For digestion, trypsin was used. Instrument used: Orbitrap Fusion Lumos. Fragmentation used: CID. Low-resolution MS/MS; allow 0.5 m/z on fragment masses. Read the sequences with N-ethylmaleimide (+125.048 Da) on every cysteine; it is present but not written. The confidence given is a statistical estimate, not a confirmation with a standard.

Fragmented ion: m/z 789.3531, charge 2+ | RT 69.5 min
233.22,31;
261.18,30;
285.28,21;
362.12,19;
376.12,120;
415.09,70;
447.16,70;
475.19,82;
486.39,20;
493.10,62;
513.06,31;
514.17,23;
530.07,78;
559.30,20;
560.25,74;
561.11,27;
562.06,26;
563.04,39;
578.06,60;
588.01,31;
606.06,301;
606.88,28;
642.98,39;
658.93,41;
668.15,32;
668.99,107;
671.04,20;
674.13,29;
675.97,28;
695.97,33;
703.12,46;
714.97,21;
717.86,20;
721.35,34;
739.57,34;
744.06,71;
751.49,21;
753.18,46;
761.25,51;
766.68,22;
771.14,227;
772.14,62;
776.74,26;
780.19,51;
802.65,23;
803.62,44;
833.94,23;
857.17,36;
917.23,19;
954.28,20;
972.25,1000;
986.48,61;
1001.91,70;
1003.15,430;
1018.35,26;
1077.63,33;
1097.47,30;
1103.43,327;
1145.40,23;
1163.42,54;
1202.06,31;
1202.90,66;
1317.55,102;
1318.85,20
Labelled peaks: 560.25 y4; 972.25 y8; 1103.43 y9; 1317.55 y11; 261.18 b2; 376.12 b3; 475.19 b4; 606.06 b5; 1018.35 b9; 954.28 y8-H2O; 233.22 a2; 447.16 a4; 561.11 y4 M+1; 606.88 b5 M+1
Top candidate: FLDVMPEGEGQCK
Reliability: secure, 99%
Formula: C68H104N16O23S2; Calculated mass: 1576.6902 Da; Share of listed intensity explained: 47%; Bond coverage: 5 of 12; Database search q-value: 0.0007; Observed mass: 1576.692 Da; Order not fixed by the main ion series: F1-L2, P6-E9, G10-K13